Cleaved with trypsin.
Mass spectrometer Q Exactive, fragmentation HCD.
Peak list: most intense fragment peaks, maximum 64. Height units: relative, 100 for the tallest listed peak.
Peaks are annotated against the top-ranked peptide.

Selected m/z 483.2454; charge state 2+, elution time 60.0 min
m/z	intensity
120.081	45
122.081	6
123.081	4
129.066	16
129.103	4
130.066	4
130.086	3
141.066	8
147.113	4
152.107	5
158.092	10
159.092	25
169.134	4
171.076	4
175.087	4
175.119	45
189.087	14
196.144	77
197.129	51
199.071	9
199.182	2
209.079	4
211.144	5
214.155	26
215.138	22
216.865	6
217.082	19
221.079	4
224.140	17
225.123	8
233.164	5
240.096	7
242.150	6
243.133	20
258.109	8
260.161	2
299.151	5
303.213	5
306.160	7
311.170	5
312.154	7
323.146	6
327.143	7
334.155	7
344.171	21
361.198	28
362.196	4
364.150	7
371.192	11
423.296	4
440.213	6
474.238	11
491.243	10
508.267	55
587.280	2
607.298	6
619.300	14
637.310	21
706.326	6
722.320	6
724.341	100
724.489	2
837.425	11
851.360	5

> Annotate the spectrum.
m/z 120.081: F immonium
m/z 158.092: y1-NH3
m/z 159.092: W immonium
m/z 175.119: y1
m/z 189.087: internal-SE-CO
m/z 199.071: internal-SE-H2O
m/z 214.155: a2
m/z 217.082: internal-SE
m/z 224.140: b2-H2O
m/z 225.123: b2-NH3
m/z 242.150: b2
m/z 306.160: internal-FW-CO
m/z 311.170: b3-H2O
m/z 312.154: b3-NH3
m/z 334.155: internal-FW
m/z 344.171: y2-NH3
m/z 361.198: y2
m/z 364.150: internal-SEF
m/z 440.213: b4-H2O
m/z 474.238: p-H2O(2+)
m/z 491.243: y3-NH3
m/z 508.267: y3
m/z 587.280: b5-H2O
m/z 619.300: y4-H2O
m/z 637.310: y4
m/z 706.326: y5-H2O
m/z 724.341: y5
m/z 837.425: y6

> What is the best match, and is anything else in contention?
QLSEFWR
Probability: 99%
Competing matches: -

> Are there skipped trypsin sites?
No missed cleavages.

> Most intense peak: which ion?
m/z 724.341 is identified as y5, representing the last 5 residues (SEFWR), charge 1+.

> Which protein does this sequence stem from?
Cathepsin E (Ctse, P70269), residues 42 to 48.

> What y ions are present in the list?
y1, y2, y3, y4, y5 and y6.